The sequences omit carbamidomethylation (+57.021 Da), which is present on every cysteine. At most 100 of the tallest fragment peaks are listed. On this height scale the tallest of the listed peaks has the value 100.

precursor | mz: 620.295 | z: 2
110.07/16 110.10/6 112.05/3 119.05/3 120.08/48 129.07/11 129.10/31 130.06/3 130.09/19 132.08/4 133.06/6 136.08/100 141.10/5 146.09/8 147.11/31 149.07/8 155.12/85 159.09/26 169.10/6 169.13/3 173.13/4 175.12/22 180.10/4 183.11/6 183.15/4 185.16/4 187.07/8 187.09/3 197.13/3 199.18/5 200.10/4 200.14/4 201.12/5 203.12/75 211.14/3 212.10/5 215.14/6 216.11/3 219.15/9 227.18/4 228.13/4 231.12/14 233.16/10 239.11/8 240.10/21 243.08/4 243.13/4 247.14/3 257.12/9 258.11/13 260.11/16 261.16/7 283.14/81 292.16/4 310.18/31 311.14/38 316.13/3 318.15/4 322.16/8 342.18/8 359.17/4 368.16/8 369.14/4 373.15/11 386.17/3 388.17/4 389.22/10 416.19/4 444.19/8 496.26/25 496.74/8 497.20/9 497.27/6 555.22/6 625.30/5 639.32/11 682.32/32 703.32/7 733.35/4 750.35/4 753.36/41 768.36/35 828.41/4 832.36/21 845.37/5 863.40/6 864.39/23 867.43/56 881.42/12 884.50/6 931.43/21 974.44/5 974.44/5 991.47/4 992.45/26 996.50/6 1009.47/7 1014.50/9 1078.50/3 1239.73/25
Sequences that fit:
  VMQQAGEWYK [very high, 99%]
Modifications: none
Elemental formula: C56H82N14O16S
Matched intensity: 42%
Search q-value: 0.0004
Order taken from the database: V1-M2
Annotation:
m/z 129.10: y1-H2O
m/z 130.09: y1-NH3
m/z 136.08: Imm-Y
m/z 147.11: y1
m/z 159.09: Imm-W
m/z 203.12: a2
m/z 231.12: b2
m/z 240.10: internal-AGE-H2O
m/z 257.12: internal-QAG
m/z 258.11: internal-AGE
m/z 292.16: y2-H2O
m/z 310.18: y2
m/z 359.17: b3
m/z 373.15: internal-GEW
m/z 386.17: internal-QAGE
m/z 388.17: internal-MQQ
m/z 444.19: internal-AGEW
m/z 496.26: y3
m/z 625.30: y4
m/z 682.32: y5
m/z 753.36: y6
m/z 863.40: y7-H2O
m/z 864.39: y7-NH3
m/z 881.42: y7
m/z 991.47: y8-H2O
m/z 992.45: y8-NH3
m/z 1009.47: y8

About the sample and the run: The study covers Spodoptera frugiperda and Trichoplusia ni. The sample: strain: Sf21; material: cells; extract: tryptic peptides, high pH reversed-phase prefractionated; method: MaxQuant Andromeda peak list, HCD FTMS. The proteins were cleaved with trypsin. Note that fragments of known charge are reported as if singly charged.